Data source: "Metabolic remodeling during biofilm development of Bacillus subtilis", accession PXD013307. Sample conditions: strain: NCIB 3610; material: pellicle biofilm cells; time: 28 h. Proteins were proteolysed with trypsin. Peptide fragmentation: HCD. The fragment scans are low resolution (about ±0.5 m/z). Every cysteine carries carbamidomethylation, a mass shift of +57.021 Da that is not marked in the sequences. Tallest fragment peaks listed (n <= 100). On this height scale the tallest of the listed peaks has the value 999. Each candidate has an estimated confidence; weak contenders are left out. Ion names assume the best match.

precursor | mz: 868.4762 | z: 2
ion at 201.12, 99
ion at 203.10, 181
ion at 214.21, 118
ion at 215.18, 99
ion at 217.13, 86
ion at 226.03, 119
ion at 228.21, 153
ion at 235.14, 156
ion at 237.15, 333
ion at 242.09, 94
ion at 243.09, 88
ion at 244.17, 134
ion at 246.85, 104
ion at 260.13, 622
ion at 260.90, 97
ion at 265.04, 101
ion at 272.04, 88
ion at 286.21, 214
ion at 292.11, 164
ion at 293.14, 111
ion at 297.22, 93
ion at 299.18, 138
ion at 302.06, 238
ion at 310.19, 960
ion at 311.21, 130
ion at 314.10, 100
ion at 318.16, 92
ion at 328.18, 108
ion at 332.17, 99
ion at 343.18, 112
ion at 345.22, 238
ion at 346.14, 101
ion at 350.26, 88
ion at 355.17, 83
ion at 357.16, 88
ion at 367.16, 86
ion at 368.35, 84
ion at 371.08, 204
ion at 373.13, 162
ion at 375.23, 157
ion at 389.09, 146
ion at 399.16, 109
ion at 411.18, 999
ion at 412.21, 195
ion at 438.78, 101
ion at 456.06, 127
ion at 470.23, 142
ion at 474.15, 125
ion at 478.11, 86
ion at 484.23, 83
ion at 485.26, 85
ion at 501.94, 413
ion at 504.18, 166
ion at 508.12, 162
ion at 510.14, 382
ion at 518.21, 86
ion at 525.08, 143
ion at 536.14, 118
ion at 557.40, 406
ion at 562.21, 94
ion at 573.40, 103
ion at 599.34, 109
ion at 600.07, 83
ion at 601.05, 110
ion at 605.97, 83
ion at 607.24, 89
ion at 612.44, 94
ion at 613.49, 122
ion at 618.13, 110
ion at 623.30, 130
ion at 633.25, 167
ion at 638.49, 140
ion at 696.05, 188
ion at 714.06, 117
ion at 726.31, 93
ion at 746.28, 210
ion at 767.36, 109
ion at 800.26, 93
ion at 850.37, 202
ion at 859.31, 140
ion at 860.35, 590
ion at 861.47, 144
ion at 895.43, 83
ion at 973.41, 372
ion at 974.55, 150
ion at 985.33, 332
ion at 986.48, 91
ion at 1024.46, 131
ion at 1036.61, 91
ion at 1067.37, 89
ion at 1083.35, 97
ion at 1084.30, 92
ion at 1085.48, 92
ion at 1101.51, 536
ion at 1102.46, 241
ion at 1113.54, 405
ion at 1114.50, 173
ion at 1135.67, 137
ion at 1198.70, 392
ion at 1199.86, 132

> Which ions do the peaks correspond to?
310.19 (y2), 411.18 (y3), 510.14 (y4), 623.30 (y5), 1135.67 (y9), 203.10 (b2), 260.13 (b3), 373.13 (b4), 501.94 (b5), 985.33 (b9), 1113.54 (b10), 557.40 (b10^2+), 292.11 (y2-H2O), 242.09 (b3-H2O), 355.17 (b4-H2O), 484.23 (b5-H2O), 345.22 (a4), 474.15 (a5), 860.35 (prec-NH3^2+), 412.21 (y3 isotope), 986.48 (b9 isotope), 1114.50 (b10 isotope)

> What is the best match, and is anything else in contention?
AMGLEVIRDQIVTYK
Assignment confidence: 99%

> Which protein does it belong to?
Gluconeogenesis factor (mgfK, O06974), residues 282 to 296.